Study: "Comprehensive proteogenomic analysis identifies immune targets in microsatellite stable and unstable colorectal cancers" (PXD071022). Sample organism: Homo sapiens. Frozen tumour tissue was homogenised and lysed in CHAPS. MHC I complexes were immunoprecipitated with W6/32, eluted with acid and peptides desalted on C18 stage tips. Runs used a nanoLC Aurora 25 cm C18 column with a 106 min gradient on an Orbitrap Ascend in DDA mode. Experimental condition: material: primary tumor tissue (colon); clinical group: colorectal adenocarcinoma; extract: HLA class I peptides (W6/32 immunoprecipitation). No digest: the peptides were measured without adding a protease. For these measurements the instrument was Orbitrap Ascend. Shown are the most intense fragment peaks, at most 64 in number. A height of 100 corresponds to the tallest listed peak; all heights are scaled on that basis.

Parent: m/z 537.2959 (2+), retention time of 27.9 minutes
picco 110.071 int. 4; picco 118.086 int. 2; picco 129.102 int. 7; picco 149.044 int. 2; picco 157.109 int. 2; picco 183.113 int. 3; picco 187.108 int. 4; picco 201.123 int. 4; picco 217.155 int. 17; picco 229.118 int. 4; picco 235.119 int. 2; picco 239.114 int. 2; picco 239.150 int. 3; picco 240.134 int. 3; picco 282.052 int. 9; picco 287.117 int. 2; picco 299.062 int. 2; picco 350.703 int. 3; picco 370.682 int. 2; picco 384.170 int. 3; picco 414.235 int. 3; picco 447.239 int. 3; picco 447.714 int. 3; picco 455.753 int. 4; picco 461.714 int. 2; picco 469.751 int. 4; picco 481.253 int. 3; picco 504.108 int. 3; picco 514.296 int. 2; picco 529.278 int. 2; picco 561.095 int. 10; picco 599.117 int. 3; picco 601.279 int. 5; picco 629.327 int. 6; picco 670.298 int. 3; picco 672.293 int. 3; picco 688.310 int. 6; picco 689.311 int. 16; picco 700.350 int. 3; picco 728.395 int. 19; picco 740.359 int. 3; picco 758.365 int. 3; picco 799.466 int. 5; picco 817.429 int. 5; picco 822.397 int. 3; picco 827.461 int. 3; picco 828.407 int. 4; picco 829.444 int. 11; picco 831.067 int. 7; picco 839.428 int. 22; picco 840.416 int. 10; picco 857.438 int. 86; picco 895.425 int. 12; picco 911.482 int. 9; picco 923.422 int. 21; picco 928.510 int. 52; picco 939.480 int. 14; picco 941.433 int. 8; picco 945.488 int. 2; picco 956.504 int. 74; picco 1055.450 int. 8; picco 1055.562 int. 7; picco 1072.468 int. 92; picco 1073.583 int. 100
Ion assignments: 118.086 y1 +V, 217.155 y2 +V, 817.429 y7, 945.488 y8 +Q, 514.296 b4, 629.327 b5 +D, 728.395 b6 +V, 857.438 b7 +E, 956.504 b8 +V, 239.150 b2-H2O, 240.134 b2-NH3, 839.428 b7-H2O, 840.416 b7-NH3, 939.480 b8-NH3, 469.751 b8-H2O++, 829.444 a7, 928.510 a8, 1073.583 prec
Best candidate: KQKEDVEVV
Confidence: secure
Other candidates: none found
Modified residues: none
Chemical formula: C46H80N12O17
Error: +0.8 ppm
Cleavages seen: 7 of 8
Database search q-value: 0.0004
From protein: Anaphase-promoting complex subunit CDC26 (CDC26, Q8NHZ8)
Position in protein: 31-39
Organism: Homo sapiens
Neutral mass: 1072.577 Da
Residues the ladder does not order: K3-E4